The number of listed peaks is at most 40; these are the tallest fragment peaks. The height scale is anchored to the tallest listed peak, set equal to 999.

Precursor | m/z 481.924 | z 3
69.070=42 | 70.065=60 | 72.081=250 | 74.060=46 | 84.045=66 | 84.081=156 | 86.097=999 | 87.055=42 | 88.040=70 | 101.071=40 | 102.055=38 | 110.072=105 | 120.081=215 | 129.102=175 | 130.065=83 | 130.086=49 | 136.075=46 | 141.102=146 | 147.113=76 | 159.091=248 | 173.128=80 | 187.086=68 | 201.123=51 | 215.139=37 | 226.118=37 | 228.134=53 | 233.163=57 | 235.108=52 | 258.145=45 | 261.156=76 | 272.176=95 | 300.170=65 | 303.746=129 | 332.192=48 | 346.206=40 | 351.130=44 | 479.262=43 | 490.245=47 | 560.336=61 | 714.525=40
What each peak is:
V immonium 72.08
y1++ 74.06
Q-NH3 immonium 84.05
K-NH3 immonium 84.08
L/I immonium 86.10
N immonium 87.06
D immonium 88.04
Q immonium 101.07
y1-H2O 129.10
y1-NH3 130.09
y1 147.11
W immonium 159.09
int TL 215.14
b2 228.13
y2-NH3 258.15
int LW-CO 272.18
int LW 300.17
y3 346.21
y5 560.34
Hits:
  VQAGDNLWTLAQK (fairly confident)
Theoretical neutral mass: 1442.7518 Da; Intensity explained: 63%; Bond coverage: 4 of 12; Measured neutral mass: 1442.750 Da; Residues whose order the peaks leave open: V1-Q2, A3-W8, T9-L10, A11-Q12

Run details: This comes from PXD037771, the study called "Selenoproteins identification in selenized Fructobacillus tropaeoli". The sample comes from Fructobacillus tropaeoli. Conditions of this sample: strain: CRL 2034; material: cell-free extract; medium: MRSf; time: 24 h growth; extract: size-exclusion chromatography selenium peak fraction, trypsin digest. Protease used: trypsin. The measurements used Q Exactive HF as the mass spectrometer and HCD for fragmentation.